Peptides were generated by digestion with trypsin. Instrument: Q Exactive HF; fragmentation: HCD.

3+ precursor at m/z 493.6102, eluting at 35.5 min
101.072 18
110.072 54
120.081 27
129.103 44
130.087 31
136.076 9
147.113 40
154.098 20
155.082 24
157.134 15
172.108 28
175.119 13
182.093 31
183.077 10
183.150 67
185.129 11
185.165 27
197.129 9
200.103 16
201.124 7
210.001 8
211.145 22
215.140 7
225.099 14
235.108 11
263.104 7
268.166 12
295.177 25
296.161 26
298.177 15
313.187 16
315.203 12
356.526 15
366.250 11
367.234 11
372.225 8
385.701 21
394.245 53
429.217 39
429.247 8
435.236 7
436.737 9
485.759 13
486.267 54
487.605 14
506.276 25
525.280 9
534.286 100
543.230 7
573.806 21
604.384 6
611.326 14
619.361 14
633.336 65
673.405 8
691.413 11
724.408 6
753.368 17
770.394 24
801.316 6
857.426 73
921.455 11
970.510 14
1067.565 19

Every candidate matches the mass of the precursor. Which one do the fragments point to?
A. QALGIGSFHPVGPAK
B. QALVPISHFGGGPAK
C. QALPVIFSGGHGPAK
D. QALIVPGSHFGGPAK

Option B. Looking at matched b and y ions, we get 5 for A, 16 for B, 9 for C and 8 for D.

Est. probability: 99%
Annotation: 101.072 [a1] | 110.072 [Imm-H] | 120.081 [Imm-F] | 129.103 [y1-H2O] | 130.087 [y1-NH3] | 147.113 [y1] | 155.082 [internal-GP] | 157.134 [internal-AL-CO] | 172.108 [a2] | 182.093 [b2-H2O] | 183.077 [b2-NH3] | 183.150 [internal-PI-CO] | 185.129 [internal-AL] | 197.129 [internal-VP] | 200.103 [b2] | 201.124 [y2-NH3] | 211.145 [internal-PI] | 225.099 [internal-SH] | 295.177 [b3-H2O] | 296.161 [b3-NH3] | 298.177 [y3-NH3] | 313.187 [b3] | 315.203 [y3] | 372.225 [y4] | 385.701 [y8^2+] | 394.245 [b4-H2O] | 429.217 [y9^2+] | 429.247 [y5] | 435.236 [internal-PISH] | 485.759 [y10^2+] | 486.267 [y6] | 487.605 [prec-H2O^3+] | 525.280 [y11-H2O^2+] | 534.286 [y11^2+] | 573.806 [b12-H2O^2+] | 604.384 [b6-H2O] | 633.336 [y7] | 691.413 [b7-H2O] | 753.368 [y8-NH3] | 770.394 [y8] | 857.426 [y9] | 970.510 [y10] | 1067.565 [y11]